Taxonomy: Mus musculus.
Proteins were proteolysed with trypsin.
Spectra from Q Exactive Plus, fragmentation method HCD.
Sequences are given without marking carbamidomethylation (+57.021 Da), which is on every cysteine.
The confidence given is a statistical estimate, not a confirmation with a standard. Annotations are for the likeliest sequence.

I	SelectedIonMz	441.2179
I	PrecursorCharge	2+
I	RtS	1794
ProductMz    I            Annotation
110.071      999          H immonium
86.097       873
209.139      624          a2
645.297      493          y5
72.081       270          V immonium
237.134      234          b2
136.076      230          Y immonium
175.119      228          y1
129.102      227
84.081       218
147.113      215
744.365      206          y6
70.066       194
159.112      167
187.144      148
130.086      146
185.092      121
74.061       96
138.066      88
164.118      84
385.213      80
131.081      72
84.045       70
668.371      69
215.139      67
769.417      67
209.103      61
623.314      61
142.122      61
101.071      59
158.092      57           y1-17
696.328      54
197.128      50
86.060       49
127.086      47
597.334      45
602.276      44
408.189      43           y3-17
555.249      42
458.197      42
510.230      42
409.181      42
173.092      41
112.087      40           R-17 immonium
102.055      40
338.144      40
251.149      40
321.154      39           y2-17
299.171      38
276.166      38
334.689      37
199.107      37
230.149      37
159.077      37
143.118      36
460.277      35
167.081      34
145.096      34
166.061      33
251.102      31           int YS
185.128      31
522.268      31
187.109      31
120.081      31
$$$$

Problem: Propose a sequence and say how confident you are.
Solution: HVGYSYR (prob. 0.95)
Probably mixed in: ITAHEALK, 2+, precursor 441.76. Ions: y1 147.11, b2 215.14, y4 460.28, y5 597.33, b6 623.31, y6 668.37, y7 769.42